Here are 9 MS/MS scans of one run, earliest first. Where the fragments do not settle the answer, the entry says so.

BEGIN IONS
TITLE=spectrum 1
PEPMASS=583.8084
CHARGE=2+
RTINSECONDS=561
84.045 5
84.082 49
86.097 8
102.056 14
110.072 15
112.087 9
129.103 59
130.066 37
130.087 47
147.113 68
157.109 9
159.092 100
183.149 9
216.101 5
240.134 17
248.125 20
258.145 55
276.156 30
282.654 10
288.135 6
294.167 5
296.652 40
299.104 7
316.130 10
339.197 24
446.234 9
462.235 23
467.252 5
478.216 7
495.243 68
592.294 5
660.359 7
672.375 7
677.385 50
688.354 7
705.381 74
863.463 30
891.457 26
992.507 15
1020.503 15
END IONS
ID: RHSNPLWEK, confident
Calculated monoisotopic mass: 1165.5992 Da; Cleavages seen: 6 of 8
Interpreted peaks: 147.113 -> y1; 276.156 -> y2; 462.235 -> y3; 672.375 -> y5; 294.167 -> b2; 495.243 -> b4; 248.125 -> b4²⁺; 592.294 -> b5; 296.652 -> b5²⁺; 705.381 -> b6; 891.457 -> b7; 446.234 -> b7²⁺; 1020.503 -> b8; 129.103 -> y1-H2O; 130.087 -> y1-NH3; 258.145 -> y2-H2O; 478.216 -> b4-NH3; 288.135 -> b5-NH3²⁺; 688.354 -> b6-NH3; 677.385 -> a6; 863.463 -> a7; 992.507 -> a8; 316.130 -> int(WE); 84.045 -> immonium E-H2O; 84.082 -> immonium K-NH3; 86.097 -> immonium L/I; 102.056 -> immonium E; 110.072 -> immonium H; 112.087 -> immonium R-NH3; 159.092 -> immonium W

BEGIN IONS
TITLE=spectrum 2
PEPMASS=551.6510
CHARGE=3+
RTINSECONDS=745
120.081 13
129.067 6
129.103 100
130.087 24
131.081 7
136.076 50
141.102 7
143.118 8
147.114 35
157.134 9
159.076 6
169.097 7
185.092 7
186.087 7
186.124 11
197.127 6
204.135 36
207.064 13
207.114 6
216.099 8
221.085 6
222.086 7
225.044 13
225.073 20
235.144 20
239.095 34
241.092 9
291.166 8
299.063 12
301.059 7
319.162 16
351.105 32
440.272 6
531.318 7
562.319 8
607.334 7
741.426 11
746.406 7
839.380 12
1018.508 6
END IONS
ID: KAKLPPSGQSQLVDGK, probable
Calculated monoisotopic mass: 1651.9257 Da; Cleavages seen: 6 of 15
Interpreted peaks: 147.114 -> y1; 204.135 -> y2; 319.162 -> y3; 531.318 -> y5; 746.406 -> y7; 1018.508 -> y10; 129.103 -> y1-H2O; 130.087 -> y1-NH3; 186.124 -> y2-H2O

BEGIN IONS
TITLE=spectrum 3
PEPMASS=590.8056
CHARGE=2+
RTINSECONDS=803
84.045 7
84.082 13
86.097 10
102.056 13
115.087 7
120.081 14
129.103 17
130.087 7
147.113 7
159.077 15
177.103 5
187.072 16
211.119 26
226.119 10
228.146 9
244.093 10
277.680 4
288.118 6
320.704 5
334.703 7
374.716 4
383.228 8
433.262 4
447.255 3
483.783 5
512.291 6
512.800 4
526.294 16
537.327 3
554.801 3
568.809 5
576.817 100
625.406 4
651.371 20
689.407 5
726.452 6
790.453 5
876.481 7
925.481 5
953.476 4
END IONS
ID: DAGFTGPLM[Oxidation]KK, confident
Calculated monoisotopic mass: 1179.5958 Da; Cleavages seen: 5 of 10
Interpreted peaks: 147.113 -> y1; 689.407 -> y6; 790.453 -> y7; 187.072 -> b2; 244.093 -> b3; 129.103 -> y1-H2O; 130.087 -> y1-NH3; 625.406 -> y6-CH4SO; 726.452 -> y7-CH4SO; 159.077 -> a2; 84.082 -> immonium K-NH3; 86.097 -> immonium L/I; 120.081 -> immonium F

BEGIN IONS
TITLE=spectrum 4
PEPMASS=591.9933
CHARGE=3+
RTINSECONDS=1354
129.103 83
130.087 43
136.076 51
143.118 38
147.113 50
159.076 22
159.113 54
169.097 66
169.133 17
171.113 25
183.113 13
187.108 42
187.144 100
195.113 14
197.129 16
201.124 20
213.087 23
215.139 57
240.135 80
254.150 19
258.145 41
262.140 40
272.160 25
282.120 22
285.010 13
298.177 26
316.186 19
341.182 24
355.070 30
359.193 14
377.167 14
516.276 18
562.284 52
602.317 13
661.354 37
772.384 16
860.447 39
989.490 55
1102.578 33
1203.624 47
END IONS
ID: VSAVTLTIEAQVGKDDK, confident
Calculated monoisotopic mass: 1772.9520 Da; Cleavages seen: 11 of 16
Interpreted peaks: 147.113 -> y1; 262.140 -> y2; 377.167 -> y3; 562.284 -> y5; 661.354 -> y6; 860.447 -> y8; 989.490 -> y9; 1102.578 -> y10; 1203.624 -> y11; 602.317 -> y11²⁺; 187.108 -> b2; 258.145 -> b3; 129.103 -> y1-H2O; 130.087 -> y1-NH3; 772.384 -> y7-NH3; 169.097 -> b2-H2O; 240.135 -> b3-H2O; 159.113 -> a2; 143.118 -> int(AV-CO); 159.076 -> int(SA); 171.113 -> int(AV); 183.113 -> int(VT-H2O); 187.144 -> int(TL-CO); 197.129 -> int(TL-H2O); 201.124 -> int(VT); 215.139 -> int(TL); 254.150 -> int(AVT-H2O); 272.160 -> int(AVT); 298.177 -> int(TLT-H2O); 316.186 -> int(TLT); 359.193 -> int(SAVT)

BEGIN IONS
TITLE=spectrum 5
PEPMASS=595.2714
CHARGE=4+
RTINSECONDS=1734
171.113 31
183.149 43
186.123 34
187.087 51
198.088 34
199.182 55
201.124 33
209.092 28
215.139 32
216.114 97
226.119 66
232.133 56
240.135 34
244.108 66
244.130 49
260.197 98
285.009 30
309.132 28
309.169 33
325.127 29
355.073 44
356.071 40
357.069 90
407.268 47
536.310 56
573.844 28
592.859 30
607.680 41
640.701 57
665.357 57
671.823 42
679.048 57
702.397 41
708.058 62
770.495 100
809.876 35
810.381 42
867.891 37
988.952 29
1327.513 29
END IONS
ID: GTGWDKDFEERDNYEEFLK, probable
Calculated monoisotopic mass: 2377.0499 Da; Cleavages seen: 7 of 18
Interpreted peaks: 260.197 -> y2; 407.268 -> y3; 536.310 -> y4; 665.357 -> y5; 671.823 -> y10²⁺; 809.876 -> y12²⁺; 988.952 -> y15²⁺; 198.088 -> b3-H2O; 810.381 -> y12²⁺ isotope

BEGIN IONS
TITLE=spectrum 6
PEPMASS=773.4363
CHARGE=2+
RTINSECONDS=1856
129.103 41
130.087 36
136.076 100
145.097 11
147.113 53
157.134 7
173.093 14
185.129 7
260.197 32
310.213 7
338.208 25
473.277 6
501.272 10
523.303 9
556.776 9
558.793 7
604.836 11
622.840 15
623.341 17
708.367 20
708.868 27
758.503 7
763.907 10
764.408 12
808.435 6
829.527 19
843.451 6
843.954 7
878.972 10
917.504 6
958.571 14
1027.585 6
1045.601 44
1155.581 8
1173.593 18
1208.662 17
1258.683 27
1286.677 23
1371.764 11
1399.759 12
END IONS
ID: [Gln->pyro-Glu]-QLLYSEAARASILK, confident
Calculated monoisotopic mass: 1544.8562 Da; Cleavages seen: 7 of 13
Interpreted peaks: 147.113 -> y1; 260.197 -> y2; 829.527 -> y8; 958.571 -> y9; 1045.601 -> y10; 523.303 -> y10²⁺; 1208.662 -> y11; 604.836 -> y11²⁺; 338.208 -> b3; 501.272 -> b4; 1173.593 -> b11; 1286.677 -> b12; 1399.759 -> b13; 129.103 -> y1-H2O; 130.087 -> y1-NH3; 1027.585 -> y10-H2O; 1155.581 -> b11-H2O; 310.213 -> a3; 473.277 -> a4; 1258.683 -> a12; 1371.764 -> a13; 136.076 -> immonium Y

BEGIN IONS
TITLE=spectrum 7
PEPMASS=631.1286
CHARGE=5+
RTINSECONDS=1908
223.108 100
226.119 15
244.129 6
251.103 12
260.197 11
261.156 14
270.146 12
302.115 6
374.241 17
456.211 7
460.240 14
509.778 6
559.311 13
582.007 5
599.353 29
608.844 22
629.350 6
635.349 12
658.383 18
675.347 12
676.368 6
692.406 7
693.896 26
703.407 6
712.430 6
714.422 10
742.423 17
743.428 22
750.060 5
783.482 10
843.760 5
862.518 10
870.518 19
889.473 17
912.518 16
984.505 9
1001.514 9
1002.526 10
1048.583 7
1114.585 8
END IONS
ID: SYSGRIQSLKPEQIERLGGMM[Oxidation]VWDLNK, unlikely or SYSGRIQSLKPEQIERLGGM[Oxidation]MVWDLNK, unlikely
Same sequence; the site is what is uncertain.
Interpreted peaks, assuming the first: 261.156 -> y2; 374.241 -> y3; 675.347 -> y5; 251.103 -> b2; 244.129 -> y2-NH3; 223.108 -> a2

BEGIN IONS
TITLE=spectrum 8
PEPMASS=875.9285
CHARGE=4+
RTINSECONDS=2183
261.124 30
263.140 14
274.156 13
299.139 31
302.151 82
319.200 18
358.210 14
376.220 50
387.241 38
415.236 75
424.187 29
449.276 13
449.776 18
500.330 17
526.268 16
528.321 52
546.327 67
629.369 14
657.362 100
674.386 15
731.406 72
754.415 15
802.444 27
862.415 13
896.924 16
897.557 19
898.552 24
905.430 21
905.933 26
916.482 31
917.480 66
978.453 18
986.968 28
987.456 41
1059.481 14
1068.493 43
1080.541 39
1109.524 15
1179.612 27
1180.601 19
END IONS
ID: SVPGFLIEPYYVYYSNRYGSNDNAGQGLGTAK, probable
Calculated monoisotopic mass: 3499.6684 Da; Cleavages seen: 10 of 31
Interpreted peaks: 319.200 -> y3; 376.220 -> y4; 546.327 -> y6; 674.386 -> y7; 731.406 -> y8; 802.444 -> y9; 916.482 -> y10; 905.430 -> y18²⁺; 986.968 -> y19²⁺; 1068.493 -> y20²⁺; 358.210 -> y4-H2O; 657.362 -> y7-NH3; 896.924 -> y18-NH3²⁺; 978.453 -> y19-NH3²⁺; 1059.481 -> y20-H2O²⁺; 1109.524 -> y21-NH3²⁺; 261.124 -> int(PY); 263.140 -> int(YV); 302.151 -> int(PGF); 415.236 -> int(PGFL); 424.187 -> int(PYY); 528.321 -> int(PGFLI); 905.933 -> y18²⁺ isotope

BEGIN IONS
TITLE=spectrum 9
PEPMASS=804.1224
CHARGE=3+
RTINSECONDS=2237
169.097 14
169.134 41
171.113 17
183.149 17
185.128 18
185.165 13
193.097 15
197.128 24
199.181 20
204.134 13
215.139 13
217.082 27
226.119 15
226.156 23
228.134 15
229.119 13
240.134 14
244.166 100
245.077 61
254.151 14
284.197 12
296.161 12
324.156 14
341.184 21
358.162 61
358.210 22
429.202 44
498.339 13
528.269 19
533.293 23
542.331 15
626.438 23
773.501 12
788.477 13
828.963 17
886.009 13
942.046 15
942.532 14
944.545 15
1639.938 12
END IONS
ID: DELAVLLVNRQGNSLFVAINPK, probable
Calculated monoisotopic mass: 2409.3380 Da; Cleavages seen: 9 of 21
Interpreted peaks: 244.166 -> y2; 358.210 -> y3; 542.331 -> y5; 788.477 -> y7; 828.963 -> y15²⁺; 942.046 -> y17²⁺; 245.077 -> b2; 358.162 -> b3; 429.202 -> b4; 528.269 -> b5; 226.156 -> y2-H2O; 341.184 -> y3-NH3; 217.082 -> a2; 171.113 -> int(AV); 185.128 -> int(LA); 228.134 -> int(IN); 284.197 -> int(LAV)

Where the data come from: The biological material was derived from Nitrospira moscoviensis. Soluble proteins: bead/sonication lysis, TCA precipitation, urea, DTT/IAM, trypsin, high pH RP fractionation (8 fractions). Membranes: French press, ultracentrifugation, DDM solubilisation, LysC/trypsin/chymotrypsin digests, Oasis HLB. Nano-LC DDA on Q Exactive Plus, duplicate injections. Experimental condition: strain: M-1; genome: NZ_CP011801.1; material: cells; medium: NOB mineral salts medium with nitrite; setting: membrane bioreactor, steady state; extract: membrane protein fraction (DDM solubilised). Digestion was done with trypsin.